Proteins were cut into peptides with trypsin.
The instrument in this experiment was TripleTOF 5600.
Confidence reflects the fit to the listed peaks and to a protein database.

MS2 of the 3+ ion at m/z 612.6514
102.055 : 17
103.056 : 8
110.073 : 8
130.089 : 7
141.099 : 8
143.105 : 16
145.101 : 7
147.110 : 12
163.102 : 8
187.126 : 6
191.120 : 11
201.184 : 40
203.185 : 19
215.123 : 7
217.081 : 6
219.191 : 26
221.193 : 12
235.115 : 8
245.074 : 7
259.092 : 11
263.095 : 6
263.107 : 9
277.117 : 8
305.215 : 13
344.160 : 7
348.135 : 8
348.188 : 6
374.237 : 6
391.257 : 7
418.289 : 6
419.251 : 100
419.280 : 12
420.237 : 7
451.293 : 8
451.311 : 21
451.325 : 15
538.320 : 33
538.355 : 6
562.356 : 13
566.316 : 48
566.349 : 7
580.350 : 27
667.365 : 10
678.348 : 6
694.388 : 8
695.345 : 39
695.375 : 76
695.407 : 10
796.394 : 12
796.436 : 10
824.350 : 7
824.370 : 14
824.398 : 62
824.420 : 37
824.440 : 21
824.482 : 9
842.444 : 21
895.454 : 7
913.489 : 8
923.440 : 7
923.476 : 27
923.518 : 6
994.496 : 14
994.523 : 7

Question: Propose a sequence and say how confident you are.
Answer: [iTRAQ8plex]-NFEEVAFDEK[iTRAQ8plex]
Assignment confidence: 0.99

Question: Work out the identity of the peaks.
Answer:
451.325  y1+
580.350  y2+
348.188  y3++
842.444  y4+
913.489  y5+
419.251  b1+
566.316  b2+
695.375  b3+
824.398  b4+
923.476  b5+
994.523  b6+
562.356  y2-H2O+
824.440  y4-H2O+
678.348  b3-NH3+
391.257  a1+
538.320  a2+
667.365  a3+
217.081  int(DE-CO)
245.074  int(DE)
259.092  int(EE)
277.117  int(FE)
102.055  Imm-E

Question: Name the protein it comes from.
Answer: Protein disulfide-isomerase (P4hb, P04785), residues 378 to 387.

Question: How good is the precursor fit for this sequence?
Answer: Calc. m/z 612.6594, error -13.0 ppm.

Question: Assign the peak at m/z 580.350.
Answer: m/z: 580.350 | Ion: y2+ | Description: the last 2 residues (EK), charge 1+

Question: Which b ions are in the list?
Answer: b1, b2, b3, b4, b5 and b6.